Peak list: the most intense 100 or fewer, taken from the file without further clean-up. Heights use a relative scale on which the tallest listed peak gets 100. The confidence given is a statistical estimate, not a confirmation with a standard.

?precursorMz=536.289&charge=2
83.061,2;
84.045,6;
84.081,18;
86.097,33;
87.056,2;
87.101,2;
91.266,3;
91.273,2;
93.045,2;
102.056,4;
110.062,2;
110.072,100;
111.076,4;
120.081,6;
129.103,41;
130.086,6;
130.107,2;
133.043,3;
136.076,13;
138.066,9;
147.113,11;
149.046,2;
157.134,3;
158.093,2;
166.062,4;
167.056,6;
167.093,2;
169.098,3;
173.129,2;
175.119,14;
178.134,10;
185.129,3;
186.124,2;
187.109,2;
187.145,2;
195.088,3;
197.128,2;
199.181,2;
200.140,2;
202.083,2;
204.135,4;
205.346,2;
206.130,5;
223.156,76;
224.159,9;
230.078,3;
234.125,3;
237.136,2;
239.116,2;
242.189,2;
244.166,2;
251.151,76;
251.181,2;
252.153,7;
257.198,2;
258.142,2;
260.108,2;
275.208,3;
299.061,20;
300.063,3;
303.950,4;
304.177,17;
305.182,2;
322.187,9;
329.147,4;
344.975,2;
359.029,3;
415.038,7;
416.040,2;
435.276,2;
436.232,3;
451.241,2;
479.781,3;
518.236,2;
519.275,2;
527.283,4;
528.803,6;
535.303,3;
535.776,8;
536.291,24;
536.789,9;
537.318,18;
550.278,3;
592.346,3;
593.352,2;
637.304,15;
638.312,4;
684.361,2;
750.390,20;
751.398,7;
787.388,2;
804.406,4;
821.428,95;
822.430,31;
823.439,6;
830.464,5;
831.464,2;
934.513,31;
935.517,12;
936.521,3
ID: HLALSNNFR (0.99)
Elemental formula: C47H74N16O13 | Matched intensity: 67% | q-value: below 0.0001 | Protein match: Titin (Ttn, A2ASS6)
Interpreted peaks: 86.097 is imm. L/I, 87.056 is imm. N, 87.101 is imm. L/I isotope, 110.072 is imm. H, 111.076 is imm. H isotope, 120.081 is imm. F, 157.134 is int LA-28, 158.093 is y1-17, 175.119 is y1, 185.129 is int LA, 202.083 is int SN, 223.156 is a2, 224.159 is a2 isotope, 251.151 is b2, 252.153 is b2 isotope, 304.177 is b3-18, 305.182 is b3-18 isotope, 322.187 is b3, 435.276 is b4, 436.232 is y3, 527.283 is prec-18^2+, 536.291 is prec^2+, 536.789 is prec^2+ isotope, 550.278 is y4, 637.304 is y5, 638.312 is y5 isotope, 750.390 is b7, 751.398 is b7 isotope, 804.406 is y7-17, 821.428 is y7, 822.430 is y7 isotope, 823.439 is y7 2nd isotope, 934.513 is y8, 935.517 is y8 isotope, 936.521 is y8 2nd isotope

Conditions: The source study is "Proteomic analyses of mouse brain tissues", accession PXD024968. Species of origin: Mus musculus. Peptides were generated by digestion with trypsin. The instrument in this experiment was Q Exactive HF; ions were fragmented by HCD.